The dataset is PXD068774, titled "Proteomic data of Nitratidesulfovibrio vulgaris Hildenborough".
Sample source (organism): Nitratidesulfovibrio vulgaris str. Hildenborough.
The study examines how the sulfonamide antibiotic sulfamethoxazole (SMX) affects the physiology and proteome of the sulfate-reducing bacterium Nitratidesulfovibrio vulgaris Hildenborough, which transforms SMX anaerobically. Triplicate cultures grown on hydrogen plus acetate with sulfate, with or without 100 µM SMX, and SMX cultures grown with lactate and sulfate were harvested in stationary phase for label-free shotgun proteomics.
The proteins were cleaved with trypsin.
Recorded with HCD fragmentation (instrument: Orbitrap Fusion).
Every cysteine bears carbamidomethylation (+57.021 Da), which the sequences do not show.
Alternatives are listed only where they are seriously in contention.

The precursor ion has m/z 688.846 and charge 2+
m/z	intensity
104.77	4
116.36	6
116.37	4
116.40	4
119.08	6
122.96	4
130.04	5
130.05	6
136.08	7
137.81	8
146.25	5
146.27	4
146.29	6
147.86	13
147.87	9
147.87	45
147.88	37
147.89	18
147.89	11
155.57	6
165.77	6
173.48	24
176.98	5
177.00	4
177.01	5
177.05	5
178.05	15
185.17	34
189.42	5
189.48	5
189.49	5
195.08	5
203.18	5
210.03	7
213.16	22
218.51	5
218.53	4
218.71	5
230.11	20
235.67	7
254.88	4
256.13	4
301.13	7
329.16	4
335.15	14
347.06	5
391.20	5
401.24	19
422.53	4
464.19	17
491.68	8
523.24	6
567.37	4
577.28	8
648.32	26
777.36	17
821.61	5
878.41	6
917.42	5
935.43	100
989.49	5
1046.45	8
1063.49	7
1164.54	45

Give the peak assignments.
mz,ion
185.17,a2
213.16,b2
230.11,int TQ
335.15,y2
464.19,y3
523.24,y9-18^2+
577.28,y4
648.32,y5
777.36,y6
878.41,y7
917.42,y8-18
935.43,y8
1046.45,y9-17
1063.49,y9
1164.54,y10

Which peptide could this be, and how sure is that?
  LVTQGTEAIECR (firm, 99%)

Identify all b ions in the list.
b2.